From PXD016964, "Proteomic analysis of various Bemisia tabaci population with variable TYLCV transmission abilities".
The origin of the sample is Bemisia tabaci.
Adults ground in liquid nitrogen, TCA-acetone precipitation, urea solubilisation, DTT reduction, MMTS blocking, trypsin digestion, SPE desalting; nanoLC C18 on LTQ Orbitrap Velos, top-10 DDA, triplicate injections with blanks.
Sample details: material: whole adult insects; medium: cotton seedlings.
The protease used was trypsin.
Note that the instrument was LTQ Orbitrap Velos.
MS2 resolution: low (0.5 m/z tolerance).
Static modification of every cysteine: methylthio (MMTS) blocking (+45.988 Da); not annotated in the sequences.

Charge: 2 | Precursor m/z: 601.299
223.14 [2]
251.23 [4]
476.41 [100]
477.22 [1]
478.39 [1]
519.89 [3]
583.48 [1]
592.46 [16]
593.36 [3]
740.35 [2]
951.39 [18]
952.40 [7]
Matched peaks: y4 (478.39), y8 (951.39), y8²⁺ (476.41), y9²⁺ (519.89), b2 (251.23), a2 (223.14), precursor-H2O²⁺ (592.46), y8 13C (952.40)
Putative peptide: YSPNFDIFAK (99%)
Calculated monoisotopic mass: 1200.5815 Da; Share of listed intensity explained: 96%; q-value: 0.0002; From protein: Glutathione peroxidase (BEMITA_LOCUS8118, A0A9P0AE20); Neutral mass: 1200.583 Da; Residues whose order the peaks leave open: P3-D6, I7-K10